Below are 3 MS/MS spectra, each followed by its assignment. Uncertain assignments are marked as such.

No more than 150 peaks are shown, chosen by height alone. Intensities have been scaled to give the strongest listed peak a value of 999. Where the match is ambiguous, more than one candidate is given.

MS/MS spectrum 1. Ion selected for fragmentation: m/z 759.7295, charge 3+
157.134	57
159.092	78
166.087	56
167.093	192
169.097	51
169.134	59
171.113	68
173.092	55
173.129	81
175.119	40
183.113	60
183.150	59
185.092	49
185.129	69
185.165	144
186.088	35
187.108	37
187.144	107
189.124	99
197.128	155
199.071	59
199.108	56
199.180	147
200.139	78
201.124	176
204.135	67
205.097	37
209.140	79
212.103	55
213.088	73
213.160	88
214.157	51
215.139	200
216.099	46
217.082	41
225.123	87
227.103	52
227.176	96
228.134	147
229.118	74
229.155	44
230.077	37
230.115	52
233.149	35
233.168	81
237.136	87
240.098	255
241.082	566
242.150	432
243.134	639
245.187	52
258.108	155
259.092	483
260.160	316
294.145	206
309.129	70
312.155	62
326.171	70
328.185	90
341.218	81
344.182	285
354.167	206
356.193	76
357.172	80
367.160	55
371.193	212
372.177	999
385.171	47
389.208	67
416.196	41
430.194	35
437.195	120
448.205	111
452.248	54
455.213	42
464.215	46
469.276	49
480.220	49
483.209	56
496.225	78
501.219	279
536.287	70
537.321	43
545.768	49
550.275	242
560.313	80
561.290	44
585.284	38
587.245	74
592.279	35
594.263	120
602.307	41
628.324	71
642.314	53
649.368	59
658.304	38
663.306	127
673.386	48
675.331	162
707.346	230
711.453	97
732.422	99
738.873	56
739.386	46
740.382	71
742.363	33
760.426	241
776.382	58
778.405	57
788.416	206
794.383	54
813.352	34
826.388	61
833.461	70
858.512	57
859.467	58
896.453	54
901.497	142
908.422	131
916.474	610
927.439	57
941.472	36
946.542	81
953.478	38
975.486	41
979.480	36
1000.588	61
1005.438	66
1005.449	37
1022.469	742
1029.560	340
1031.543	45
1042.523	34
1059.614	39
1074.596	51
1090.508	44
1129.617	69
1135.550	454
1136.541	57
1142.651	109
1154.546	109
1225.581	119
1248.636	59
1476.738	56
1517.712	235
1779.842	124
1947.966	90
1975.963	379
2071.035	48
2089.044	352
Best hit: APDELHYTYLDTFGRPVIVA (confidence 50%); or other (confidence 50%)
Peak identities:
y2	189.124
y7	711.453
y8	858.512
y10	1074.596
b2	169.097
b6	663.306
b8++	464.215
b15	1779.842
b17	1975.963
b18	2089.044
y2-H2O	171.113
b8-H2O++	455.213
b17-H2O++	979.480
b18-H2O	2071.035
a17	1947.966

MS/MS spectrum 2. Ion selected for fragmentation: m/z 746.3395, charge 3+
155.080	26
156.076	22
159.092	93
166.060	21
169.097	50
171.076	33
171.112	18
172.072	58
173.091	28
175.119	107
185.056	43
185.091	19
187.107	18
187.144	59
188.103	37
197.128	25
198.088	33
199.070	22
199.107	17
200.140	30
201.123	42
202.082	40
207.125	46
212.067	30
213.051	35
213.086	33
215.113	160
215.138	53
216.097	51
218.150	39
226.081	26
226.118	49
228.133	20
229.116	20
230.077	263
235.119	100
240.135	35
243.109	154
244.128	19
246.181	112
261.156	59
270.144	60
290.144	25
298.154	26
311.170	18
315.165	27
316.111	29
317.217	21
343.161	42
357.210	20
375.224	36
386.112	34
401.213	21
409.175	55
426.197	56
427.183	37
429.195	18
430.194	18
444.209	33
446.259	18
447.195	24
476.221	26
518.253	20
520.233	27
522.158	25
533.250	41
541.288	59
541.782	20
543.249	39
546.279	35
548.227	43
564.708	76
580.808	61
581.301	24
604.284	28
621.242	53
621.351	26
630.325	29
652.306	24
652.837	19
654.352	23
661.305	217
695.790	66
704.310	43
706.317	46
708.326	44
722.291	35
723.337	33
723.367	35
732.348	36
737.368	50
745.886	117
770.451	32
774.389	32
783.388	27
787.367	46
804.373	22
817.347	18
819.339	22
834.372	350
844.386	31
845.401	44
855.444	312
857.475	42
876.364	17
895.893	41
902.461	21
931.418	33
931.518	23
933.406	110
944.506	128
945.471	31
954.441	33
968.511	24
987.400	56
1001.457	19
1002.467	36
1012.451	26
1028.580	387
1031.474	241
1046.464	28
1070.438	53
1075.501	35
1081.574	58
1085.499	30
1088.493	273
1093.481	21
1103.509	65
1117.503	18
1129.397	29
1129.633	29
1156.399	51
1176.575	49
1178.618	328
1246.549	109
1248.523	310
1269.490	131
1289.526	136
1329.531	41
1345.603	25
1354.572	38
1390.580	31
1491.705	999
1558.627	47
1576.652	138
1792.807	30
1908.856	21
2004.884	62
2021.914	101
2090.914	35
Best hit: NTNDANSC(cam)QIIIPQNQVNR plus a calcium ion in place of two protons (+37.947 Da), site not determined (confidence 40%); or other (confidence 60%)
Peak identities:
y1	175.119
y7	855.444
y16++	954.441
y17	2021.914
y18+++	708.326
b2	216.097
b10	1156.399
b11	1269.490
y17-NH3	2004.884
b2-H2O	198.088
b2-NH3	199.070
a2	188.103

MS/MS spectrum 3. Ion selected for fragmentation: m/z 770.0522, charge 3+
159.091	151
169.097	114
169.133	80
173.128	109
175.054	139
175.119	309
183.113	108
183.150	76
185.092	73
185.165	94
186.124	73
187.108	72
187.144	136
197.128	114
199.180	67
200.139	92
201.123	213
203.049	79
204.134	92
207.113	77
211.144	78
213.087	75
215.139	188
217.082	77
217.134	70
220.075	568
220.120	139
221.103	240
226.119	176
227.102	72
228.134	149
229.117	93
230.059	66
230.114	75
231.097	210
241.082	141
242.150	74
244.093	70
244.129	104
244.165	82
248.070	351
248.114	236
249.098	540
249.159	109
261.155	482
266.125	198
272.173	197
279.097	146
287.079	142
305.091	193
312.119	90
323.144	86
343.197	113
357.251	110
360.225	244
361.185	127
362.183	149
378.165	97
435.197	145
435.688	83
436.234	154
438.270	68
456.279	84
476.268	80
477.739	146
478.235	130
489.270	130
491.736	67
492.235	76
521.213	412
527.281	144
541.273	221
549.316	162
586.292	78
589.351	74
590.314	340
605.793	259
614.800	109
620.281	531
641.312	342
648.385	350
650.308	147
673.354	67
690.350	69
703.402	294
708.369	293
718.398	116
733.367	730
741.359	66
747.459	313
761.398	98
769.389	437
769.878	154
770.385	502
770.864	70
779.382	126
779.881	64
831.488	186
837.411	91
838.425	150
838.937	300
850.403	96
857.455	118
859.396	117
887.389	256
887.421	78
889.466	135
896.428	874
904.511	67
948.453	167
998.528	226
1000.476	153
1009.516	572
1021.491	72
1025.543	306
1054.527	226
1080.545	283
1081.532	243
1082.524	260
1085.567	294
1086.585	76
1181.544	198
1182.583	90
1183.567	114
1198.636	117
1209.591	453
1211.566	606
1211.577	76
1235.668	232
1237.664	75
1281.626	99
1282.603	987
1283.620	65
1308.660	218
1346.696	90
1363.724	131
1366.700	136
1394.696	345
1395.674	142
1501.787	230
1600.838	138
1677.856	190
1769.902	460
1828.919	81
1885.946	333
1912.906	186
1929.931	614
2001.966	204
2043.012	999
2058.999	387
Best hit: QHLC(cam)GPH(cam)LVEALYLVC(cam)GER (confidence 70%); or other (confidence 30%)
Peak identities:
y1	175.119
y3	361.185
y4	521.213
y5	620.281
y6	733.367
y7	896.428
y8	1009.516
y9	1080.545
y10	1209.591
y11	1308.660
y15	1769.902
y16	1929.931
y17	2043.012
b2	266.125
b7	887.389
b8	1000.476
b10++	614.800
y16-NH3	1912.906
b2-H2O	248.114
b2-NH3	249.098
b3-NH3	362.183
b7-H2O++	435.197
b7-NH3++	435.688
b8-H2O++	491.736
b9-H2O	1081.532
b9-NH3	1082.524
b9-H2O++	541.273
b10-NH3	1211.566
b10-H2O++	605.793
b11-H2O	1281.626
b11-NH3	1282.603
b11-H2O++	641.312
b12-H2O	1394.696
b12-NH3	1395.674
b13-H2O++	779.382
a7	859.396
internal-VE-CO	201.123
internal-VE	229.117
b8-H2O++ 13C	492.235
b13-H2O++ 13C	779.881

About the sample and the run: The sample was taken from Mus musculus. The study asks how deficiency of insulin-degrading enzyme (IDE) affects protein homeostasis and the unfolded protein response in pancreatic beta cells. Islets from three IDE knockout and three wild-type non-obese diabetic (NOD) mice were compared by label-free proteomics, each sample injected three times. For digestion, trypsin was used. Measurements were performed with timsTOF as the instrument. These are deconvoluted peaks, so an ion of higher charge, the precursor included, can appear at its 1+ m/z.